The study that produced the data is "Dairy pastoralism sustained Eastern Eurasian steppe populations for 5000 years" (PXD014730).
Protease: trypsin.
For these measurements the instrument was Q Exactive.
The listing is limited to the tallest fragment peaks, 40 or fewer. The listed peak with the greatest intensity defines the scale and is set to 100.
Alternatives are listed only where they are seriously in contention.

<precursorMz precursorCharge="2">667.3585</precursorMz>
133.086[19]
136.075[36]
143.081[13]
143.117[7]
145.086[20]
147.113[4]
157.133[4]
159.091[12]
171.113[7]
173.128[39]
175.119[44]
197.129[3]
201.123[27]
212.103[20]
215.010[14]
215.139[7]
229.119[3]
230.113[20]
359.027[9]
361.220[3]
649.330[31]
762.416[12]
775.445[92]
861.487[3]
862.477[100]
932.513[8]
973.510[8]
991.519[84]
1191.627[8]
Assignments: 175.119 y1+, 361.220 y3+, 775.445 y7+, 862.477 y8+, 991.519 y9+, 1191.627 y11+, 143.081 b2+, 230.113 b3+, 212.103 b3-H2O+, 143.117 internal GL-CO, 171.113 internal GL, 173.128 internal SL-CO, 201.123 internal SL
Proposed peptide: AASLESPFGLVSR
ID confidence: 0.99
Formula: C59H96N16O19
Mass error: -1.0 ppm
Explained intensity: 71%
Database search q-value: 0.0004
Measured neutral mass: 1332.702 Da